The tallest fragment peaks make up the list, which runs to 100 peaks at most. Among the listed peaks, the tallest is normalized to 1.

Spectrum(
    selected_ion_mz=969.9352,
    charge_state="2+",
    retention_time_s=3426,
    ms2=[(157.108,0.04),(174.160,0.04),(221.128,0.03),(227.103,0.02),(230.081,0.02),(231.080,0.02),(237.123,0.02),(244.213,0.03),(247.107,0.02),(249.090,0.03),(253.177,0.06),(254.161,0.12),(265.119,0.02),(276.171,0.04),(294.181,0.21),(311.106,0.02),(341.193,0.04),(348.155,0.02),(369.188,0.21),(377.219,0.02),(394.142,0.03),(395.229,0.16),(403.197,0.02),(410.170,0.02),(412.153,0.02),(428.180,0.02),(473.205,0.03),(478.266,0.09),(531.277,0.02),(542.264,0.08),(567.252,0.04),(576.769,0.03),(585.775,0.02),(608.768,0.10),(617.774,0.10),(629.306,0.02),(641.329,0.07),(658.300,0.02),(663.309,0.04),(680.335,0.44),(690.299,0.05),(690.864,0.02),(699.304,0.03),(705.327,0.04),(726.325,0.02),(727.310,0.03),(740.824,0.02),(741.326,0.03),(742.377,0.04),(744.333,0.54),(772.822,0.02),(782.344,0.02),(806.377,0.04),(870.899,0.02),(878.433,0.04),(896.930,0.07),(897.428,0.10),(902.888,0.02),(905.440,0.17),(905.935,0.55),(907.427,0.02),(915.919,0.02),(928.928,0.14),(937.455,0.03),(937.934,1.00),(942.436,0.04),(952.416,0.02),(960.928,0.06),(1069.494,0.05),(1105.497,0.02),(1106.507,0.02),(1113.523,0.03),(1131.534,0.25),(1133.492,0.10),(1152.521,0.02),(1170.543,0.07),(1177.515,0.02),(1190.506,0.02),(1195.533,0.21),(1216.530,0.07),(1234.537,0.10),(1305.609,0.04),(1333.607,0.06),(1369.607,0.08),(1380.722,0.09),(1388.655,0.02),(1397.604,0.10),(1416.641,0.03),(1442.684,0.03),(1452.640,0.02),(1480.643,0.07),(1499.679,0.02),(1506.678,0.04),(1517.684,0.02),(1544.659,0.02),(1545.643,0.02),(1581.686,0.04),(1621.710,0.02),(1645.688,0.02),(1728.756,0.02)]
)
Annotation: 937.934 (parent-CH4SO²⁺); 744.333 (b6); 680.335 (b6-CH4SO); 1131.534 (y9-CH4SO); 369.188 (b3); 294.181 (y2); 1195.533 (y9); 905.440 (y7-CH4SO); 395.229 (y3); 254.161 (b2); 1133.492 (b9); 1234.537 (b10); 1397.604 (b11); 608.768 (b10-H2O²⁺); 617.774 (b10²⁺); 478.266 (y4-CH4SO); 542.264 (y4); 1369.607 (a11); 1216.530 (b10-H2O); 641.329 (y5-CH4SO); 1480.643 (b12-CH4SO); 1170.543 (b10-CH4SO); 960.928 (parent-H2O²⁺); 1333.607 (b11-CH4SO); 690.299 (b11-H2O²⁺); 1069.494 (b9-CH4SO); 705.327 (y5); 742.377 (y6-CH4SO); 567.252 (b9²⁺); 1506.678 (y12-CH4SO); 806.377 (y6); 1581.686 (b13-CH4SO); 276.171 (y2-H2O); 341.193 (a3); 727.310 (b6-NH3); 699.304 (b11²⁺); 473.205 (int(PDM[Oxidation]L)); 394.142 (int(TYM[Oxidation]-H2O)); 1728.756 (b14-CH4SO); 412.153 (int(TYM[Oxidation])); 1177.515 (y9-H2O); 629.306 (b5); 1645.688 (b13); 1106.507 (a9 iso1); 428.180 (int(YTY)); 1105.497 (a9); 952.416 (b8-H2O); 377.219 (y3-H2O); 772.822 (b12²⁺); 726.325 (b6-H2O); 1621.710 (y13-CH4SO); 410.170 (int(YTY-H2O))
Hits:
1. RPDM[Oxidation]LDPEYTYM[Oxidation]TFK (very strong, 99%)
PTMs: oxidation on M4 and oxidation on M12
Intensity explained: 72%
Bonds covered: 9 of 14
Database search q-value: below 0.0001
Order not fixed by the main ion series: R1-P2, M4-L5, P7-Y9, F14-K15

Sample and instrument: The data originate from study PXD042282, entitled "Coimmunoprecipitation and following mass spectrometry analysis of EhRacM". Derived from Entamoeba histolytica HM-1:IMSS. Proteolysis: trypsin. These spectra were measured on Orbitrap Fusion Lumos.